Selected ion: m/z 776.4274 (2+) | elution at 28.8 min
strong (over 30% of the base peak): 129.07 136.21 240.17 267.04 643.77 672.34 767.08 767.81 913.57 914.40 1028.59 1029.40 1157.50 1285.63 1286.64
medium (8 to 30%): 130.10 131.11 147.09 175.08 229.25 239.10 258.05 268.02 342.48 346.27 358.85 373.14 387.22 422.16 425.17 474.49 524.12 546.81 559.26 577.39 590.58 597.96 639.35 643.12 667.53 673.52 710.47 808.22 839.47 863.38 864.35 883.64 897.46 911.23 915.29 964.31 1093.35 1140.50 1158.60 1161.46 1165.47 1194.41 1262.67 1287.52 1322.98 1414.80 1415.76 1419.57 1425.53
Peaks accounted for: y1 = 175.08; y3 = 387.22; y6 = 672.34; y9 = 913.57; y10 = 1028.59; y11 = 1157.50; y12 = 1285.63; y12++ = 643.77; y13 = 1414.80; b2 = 267.04; b4 = 524.12; b5 = 639.35; b11 = 1165.47; y8-NH3 = 839.47; y11-NH3 = 1140.50; b8-NH3 = 863.38; a2 = 239.10; precursor-H2O++ = 767.81; y6 13C = 673.52; b8-NH3 13C = 864.35; y11 13C = 1158.60; y12 13C = 1286.64; y13 13C = 1415.76
Candidates, best first:
1. HEKEDGAIATIVIR | firm
Mods: none; Formula: C67H114N20O22; Calculated monoisotopic mass: 1550.8417 Da; Intensity explained: 50%; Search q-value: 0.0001; Order not shown by the fragments: G6-I8, A9-I11, V12-I13

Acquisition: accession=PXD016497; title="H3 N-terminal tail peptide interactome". Species of origin: Xenopus laevis. Sample conditions: material: egg extract; extract: biotinylated H3.3 N-terminal tail peptide pull-down, streptavidin beads. Enzyme: trypsin. Setup: Orbitrap Fusion, HCD. Fragment masses are of low resolution, good to about 0.5 m/z.